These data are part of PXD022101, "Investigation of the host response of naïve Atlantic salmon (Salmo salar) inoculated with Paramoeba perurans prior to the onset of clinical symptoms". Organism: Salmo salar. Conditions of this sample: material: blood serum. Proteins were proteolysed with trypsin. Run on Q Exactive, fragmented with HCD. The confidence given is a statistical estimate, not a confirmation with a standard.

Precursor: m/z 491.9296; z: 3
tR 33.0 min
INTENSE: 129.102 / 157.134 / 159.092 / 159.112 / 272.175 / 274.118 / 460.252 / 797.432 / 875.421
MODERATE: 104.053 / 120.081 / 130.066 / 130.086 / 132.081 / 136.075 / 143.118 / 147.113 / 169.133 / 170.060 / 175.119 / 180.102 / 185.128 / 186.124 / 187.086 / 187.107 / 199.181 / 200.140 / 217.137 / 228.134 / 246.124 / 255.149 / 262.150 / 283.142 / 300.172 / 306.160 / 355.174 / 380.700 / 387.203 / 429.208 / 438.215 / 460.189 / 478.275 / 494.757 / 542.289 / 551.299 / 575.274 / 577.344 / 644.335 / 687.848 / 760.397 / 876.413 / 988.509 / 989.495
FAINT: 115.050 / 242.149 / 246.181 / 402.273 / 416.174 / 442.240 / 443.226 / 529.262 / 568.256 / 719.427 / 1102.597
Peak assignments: imm(W) (159.092), a2 (159.112), y1 (175.119), int. GK (186.124), b2 (187.107), int. SW-CO (246.124), y2 (262.150), int. WL-CO (272.175), int. SW (274.118), int. WL (300.172), b3-H2O (355.174), y7²⁺ (380.700), int. SWL (387.203), y8-H2O²⁺ (429.208), y8²⁺ (438.215), y4-H2O (442.240), y4-NH3 (443.226), y4 (460.252), y9²⁺ (494.757), y10-H2O²⁺ (542.289), y10²⁺ (551.299), y5 (575.274), y11²⁺ (644.335), y12²⁺ (687.848), y7 (760.397), y8 (875.421), y9 (988.509)
Peptide call: VSWLLDGKDPTSR
Confidence: confident
Formula: C65H104N18O21
Calculated monoisotopic mass: 1472.7623 Da
Error: +3.1 ppm
Intensity explained: 58%
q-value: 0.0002
Order not fixed by the main ion series: G7-K8, P10-T11